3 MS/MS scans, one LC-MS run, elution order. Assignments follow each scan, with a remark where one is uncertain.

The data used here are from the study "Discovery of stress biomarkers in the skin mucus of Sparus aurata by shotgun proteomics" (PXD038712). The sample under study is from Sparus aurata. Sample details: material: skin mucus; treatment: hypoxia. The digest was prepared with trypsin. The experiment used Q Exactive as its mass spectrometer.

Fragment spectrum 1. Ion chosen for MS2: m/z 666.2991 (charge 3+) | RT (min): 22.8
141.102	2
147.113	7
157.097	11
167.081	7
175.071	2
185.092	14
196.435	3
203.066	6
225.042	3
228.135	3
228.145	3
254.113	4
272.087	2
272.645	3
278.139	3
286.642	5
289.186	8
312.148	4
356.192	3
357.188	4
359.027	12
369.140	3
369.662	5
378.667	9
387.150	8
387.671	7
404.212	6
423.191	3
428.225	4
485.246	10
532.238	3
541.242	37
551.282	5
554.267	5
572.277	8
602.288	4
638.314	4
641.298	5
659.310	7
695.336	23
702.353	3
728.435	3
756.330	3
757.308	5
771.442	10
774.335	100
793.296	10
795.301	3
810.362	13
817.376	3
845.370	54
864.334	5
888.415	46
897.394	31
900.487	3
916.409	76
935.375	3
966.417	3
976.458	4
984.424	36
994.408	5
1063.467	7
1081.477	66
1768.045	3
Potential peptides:
#1 RAEAGSSDAAPSSDGSFDAAK (prob. 75%)
#2 something else (prob. 25%)
What each peak is:
147.113 → y1
289.186 → y3
404.212 → y4
551.282 → y5
638.314 → y6
695.336 → y7
810.362 → y8
897.394 → y9
984.424 → y10
1081.477 → y11
541.242 → y11(2+)
228.145 → b2
357.188 → b3
428.225 → b4
485.246 → b5
572.277 → b6
286.642 → b6(2+)
659.310 → b7
774.335 → b8
387.671 → b8(2+)
845.370 → b9
423.191 → b9(2+)
916.409 → b10
966.417 → y10-18
1063.467 → y11-18
532.238 → y11-18(2+)
554.267 → b6-18
641.298 → b7-18
756.330 → b8-18
757.308 → b8-17
378.667 → b8-18(2+)
817.376 → a9
888.415 → a10
157.097 → internal PS-28
167.081 → internal PS-18
175.071 → internal SS
185.092 → internal PS
203.066 → internal SD
387.150 → internal PSSD

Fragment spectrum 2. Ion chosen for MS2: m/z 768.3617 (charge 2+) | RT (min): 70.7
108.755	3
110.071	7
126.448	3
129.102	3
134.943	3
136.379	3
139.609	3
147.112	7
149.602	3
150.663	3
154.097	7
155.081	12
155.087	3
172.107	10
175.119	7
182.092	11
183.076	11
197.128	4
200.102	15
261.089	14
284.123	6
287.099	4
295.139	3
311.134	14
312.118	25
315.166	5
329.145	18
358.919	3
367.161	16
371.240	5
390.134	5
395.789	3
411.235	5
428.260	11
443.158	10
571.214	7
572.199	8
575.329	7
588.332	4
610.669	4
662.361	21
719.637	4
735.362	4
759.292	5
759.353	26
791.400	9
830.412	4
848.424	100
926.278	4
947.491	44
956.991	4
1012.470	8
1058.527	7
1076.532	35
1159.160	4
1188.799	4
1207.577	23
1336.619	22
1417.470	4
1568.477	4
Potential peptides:
#1 QAEMEVGESFGPVR (prob. 75%)
#2 something else (prob. 25%)
What each peak is:
175.119 → y1
371.240 → y3
428.260 → y4
575.329 → y5
662.361 → y6
791.400 → y7
848.424 → y8
947.491 → y9
1076.532 → y10
1207.577 → y11
1336.619 → y12
200.102 → b2
329.145 → b3
411.235 → y4-17
830.412 → y8-18
1058.527 → y10-18
182.092 → b2-18
183.076 → b2-17
311.134 → b3-18
312.118 → b3-17
443.158 → b4-17
571.214 → b5-18
572.199 → b5-17
172.107 → a2
759.353 → precursor-18(2+)
155.081 → internal GP
197.128 → internal PV
261.089 → internal EM
390.134 → internal EME

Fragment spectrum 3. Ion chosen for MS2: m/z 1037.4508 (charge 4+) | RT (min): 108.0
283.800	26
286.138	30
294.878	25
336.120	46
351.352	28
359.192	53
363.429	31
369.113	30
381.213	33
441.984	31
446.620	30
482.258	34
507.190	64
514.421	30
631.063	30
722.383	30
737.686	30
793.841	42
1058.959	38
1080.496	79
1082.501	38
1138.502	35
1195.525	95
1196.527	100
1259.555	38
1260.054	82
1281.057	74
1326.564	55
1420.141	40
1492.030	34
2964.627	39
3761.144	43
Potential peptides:
#1 GDLTGGMTQHYARSEVVHGGGN[Deamidated]GYDPYMDGYNTYTFSK (prob. 55%)
#2 something else (prob. 45%)
What each peak is:
381.213 → y3
482.258 → y4
1080.496 → y9
1195.525 → y10
1326.564 → y11
793.841 → y13(2+)
286.138 → b3
1281.057 → b25(2+)
336.120 → internal N[Deamidated]GY
507.190 → internal DPYM
1196.527 → y10 isotope